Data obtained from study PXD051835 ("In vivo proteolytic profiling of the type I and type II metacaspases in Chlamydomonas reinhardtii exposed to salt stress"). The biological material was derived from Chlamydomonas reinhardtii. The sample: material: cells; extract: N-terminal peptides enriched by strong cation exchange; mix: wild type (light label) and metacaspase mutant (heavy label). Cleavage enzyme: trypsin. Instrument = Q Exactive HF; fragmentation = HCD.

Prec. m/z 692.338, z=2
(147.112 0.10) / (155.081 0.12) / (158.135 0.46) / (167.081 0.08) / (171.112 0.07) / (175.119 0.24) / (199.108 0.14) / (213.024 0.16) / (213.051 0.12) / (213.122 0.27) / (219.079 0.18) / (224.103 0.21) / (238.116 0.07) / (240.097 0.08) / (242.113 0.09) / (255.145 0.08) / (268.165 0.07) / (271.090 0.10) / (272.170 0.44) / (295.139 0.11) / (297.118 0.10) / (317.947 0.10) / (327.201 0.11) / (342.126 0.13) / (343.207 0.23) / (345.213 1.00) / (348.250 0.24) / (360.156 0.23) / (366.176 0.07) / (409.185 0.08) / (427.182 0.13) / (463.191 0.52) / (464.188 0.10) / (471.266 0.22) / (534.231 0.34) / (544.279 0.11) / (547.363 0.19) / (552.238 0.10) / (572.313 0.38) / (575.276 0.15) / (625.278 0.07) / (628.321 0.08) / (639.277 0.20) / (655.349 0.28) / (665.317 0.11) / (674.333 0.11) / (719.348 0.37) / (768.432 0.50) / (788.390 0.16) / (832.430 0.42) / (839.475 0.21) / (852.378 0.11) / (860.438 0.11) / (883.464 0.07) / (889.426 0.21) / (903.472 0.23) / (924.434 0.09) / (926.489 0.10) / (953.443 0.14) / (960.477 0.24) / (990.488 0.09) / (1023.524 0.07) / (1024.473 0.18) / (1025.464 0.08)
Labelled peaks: 463.19 = b5-H2O | 768.43 = y8-CH4SO | 272.17 = y2 | 832.43 = y8 | 572.31 = y6 | 719.35 = y7 | 534.23 = b6-H2O | 655.35 = y7-CH4SO | 175.12 = y1 | 903.47 = y9 | 343.21 = y3 | 471.27 = y5 | 839.48 = y9-CH4SO | 224.10 = int. GPS-H2O | 665.32 = b7 | 544.28 = y11^2 | 552.24 = b6 | 297.12 = b3 | 242.11 = int. GPS | 240.10 = b2 | 255.15 = y2-NH3
Putative IDs:
- [Gln->pyro-Glu]-QQGPSALM[Oxidation]TGAAPR - 99%
Mods: cyclisation to pyroglutamate on the N-terminus and oxidation on M8
Calculated mass: 1382.6612 Da
Share of listed intensity explained: 44%
Backbone bonds with an ion: 10 of 13
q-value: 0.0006
Protein: Mitochondrial carrier protein (CHLRE_06g286050v5, A0A2K3DPZ8)
Species: Chlamydomonas reinhardtii
Order not shown by the fragments: Q1-Q2, P4-S5, G10-A11